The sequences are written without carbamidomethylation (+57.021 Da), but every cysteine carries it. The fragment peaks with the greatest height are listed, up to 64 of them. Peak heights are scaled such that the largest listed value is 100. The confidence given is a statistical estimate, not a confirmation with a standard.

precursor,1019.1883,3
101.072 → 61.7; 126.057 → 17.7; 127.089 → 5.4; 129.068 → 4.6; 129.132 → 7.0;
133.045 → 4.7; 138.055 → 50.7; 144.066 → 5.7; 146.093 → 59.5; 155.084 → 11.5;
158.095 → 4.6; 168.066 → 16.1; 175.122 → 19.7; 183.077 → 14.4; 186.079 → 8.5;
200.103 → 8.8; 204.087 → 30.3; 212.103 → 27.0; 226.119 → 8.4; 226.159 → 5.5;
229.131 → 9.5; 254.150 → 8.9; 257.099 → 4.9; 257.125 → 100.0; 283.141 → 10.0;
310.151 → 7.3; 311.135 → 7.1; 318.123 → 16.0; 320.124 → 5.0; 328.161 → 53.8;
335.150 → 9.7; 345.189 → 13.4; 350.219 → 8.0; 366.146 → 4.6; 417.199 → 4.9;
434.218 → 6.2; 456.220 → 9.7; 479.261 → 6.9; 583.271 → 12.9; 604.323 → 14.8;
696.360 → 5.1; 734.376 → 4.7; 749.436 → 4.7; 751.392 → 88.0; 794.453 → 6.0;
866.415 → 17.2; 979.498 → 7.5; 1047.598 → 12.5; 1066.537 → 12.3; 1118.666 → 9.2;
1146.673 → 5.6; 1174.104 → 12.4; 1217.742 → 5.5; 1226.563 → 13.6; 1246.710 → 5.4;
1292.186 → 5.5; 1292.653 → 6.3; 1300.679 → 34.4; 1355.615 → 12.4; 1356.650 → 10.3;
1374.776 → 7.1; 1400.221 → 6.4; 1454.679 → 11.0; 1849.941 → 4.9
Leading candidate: RAQAQPGVPLGELGQVVECSLDFGLVCR
Probability correct: 90%
Modifications: only the fixed ones
Molecular formula: C131H215N39O41S2
Calculated mass: 3054.5379 Da
Bonds covered: 12 of 27
From protein: Mucin-5B (MUC5B, Q9HC84)
Residues: 4175-4202
Measured neutral mass: 3054.543 Da
Order not shown by the fragments: R1-G7, V8-V16, G24-L25
Matched peaks: 751.39 [y6+], 101.07 [Q immonium], 328.16 [int QAQ], 175.12 [y1+], 866.42 [y7+], 318.12 [y2-NH3+], 604.32 [y5+], 1226.56 [y10+], 1355.62 [y11+], 1174.10 [y21++], 1066.54 [y9+], 1454.68 [y12+], 283.14 [int QPG], 335.15 [y2+], 254.15 [int PGV], 979.50 [y8+], 434.22 [y3+], 320.12 [int DFG], 158.10 [y1-NH3+]

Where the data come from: Source organism: Homo sapiens. The sample: material: induced sputum supernatant. For these spectra the fragmentation method was HCD.